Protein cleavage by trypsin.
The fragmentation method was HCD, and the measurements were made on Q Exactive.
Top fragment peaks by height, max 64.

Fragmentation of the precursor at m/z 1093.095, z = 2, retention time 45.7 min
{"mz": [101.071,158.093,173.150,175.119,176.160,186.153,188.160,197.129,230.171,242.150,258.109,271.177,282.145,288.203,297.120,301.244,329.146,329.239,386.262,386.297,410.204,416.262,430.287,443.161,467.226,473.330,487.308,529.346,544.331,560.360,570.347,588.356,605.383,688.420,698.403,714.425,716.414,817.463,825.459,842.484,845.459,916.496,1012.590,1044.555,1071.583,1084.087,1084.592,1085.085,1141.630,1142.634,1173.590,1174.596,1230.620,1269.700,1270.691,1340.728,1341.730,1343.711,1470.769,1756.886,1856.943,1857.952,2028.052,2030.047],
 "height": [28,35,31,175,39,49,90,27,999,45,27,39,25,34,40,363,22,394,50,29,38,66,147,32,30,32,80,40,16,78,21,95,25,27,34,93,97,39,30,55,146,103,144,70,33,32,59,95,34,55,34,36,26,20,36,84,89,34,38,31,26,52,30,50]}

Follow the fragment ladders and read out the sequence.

The uncharged mass of the precursor at m/z 1093.095 (2+) is 2184.175 Da.

y ions read from the C-terminal end; the starting point is water plus a proton (19.018):
y1 175.119: +156.101 = R
y2 288.203: +113.084 = L/I
y ion 416.262: +128.059 = a gap, perhaps Q, or A + G
y ion 529.346: +113.084 = L/I
y ion 714.425: +185.079 = a gap, perhaps A + N, or G + Q
y ion 842.484: +128.059 = Q
y ion 1012.590: +170.106 = a gap, perhaps A + V, or G + L/I
y ion 1141.630: +129.040 = E
y ion 1269.700: +128.070 = Q
y ion 1340.728: +71.028 = A
y ion 1856.943: +516.215 = a gap, left open
The gap from the last y ion to the whole peptide (MH+) is 328.24, which corresponds to V with the terminal +229.16

b ions read from the N-terminal end; the starting point is a proton (1.007):
b1 329.239: +328.232 = V with the terminal +229.16
b2 430.287: +101.048 = T
b3 487.308: +57.021 = G
b4 588.356: +101.048 = T
b5 716.414: +128.058 = Q
b6 845.459: +129.045 = E
b7 916.496: +71.037 = A
b8 1044.555: +128.059 = Q
b9 1173.590: +129.035 = E
b10 1230.620: +57.030 = G
b11 1343.711: +113.091 = L/I

That gives [+229.1629]-VTGTQEAQEGLQ[gap 185.079]L[gap 128.059]LR; these steps do not settle the rest. Mass does not tell L from I, so L stands for either.

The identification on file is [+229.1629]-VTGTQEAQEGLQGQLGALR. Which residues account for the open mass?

185.079 Da is GQ, whose residues add up to 185.080.
128.059 Da is GA, whose residues add up to 128.059.
Total: 2184.170 Da calculated, 2184.175 Da from the precursor.

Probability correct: 99%
Annotation:
| m/z | ion |
|---|---|
| 230.171 | intact tag |
| 329.239 | b1 |
| 301.244 | a1 |
| 175.119 | y1 |
| 430.287 | b2 |
| 845.459 | b6 |
| 1012.590 | y10 |
| 916.496 | b7 |
| 716.414 | b5 |
| 588.356 | b4 |
| 1085.085 | p-H2O^2+ iso2 |
| 714.425 | y7 |
| 1341.730 | y13 iso1 |
| 1340.728 | y13 |
| 487.308 | b3 |
| 560.360 | a4 |
| 1044.555 | b8 |
| 416.262 | y4 |
| 1084.592 | p-H2O^2+ iso1 |
| 842.484 | y8 |
| 1857.952 | y18 iso1 |
| 242.150 | internal LQ |
| 529.346 | y5 |
| 271.177 | y2-NH3 |
| 817.463 | a6 |
| 1174.596 | b9 iso1 |
| 158.093 | y1-NH3 |
| 698.403 | b5-H2O |
| 1141.630 | y11 |
| 1173.590 | b9 |
| 288.203 | y2 |
| 1343.711 | b11 |
| 1084.087 | p-H2O^2+ |
| 825.459 | y8-NH3 |
| 101.071 | imm. Q |
| 258.109 | internal QE |
| 688.420 | a5 |
| 1856.943 | y18 |
| 1230.620 | b10 |
| 329.146 | internal QEA |
| 570.347 | b4-H2O |
| 1269.700 | y12 |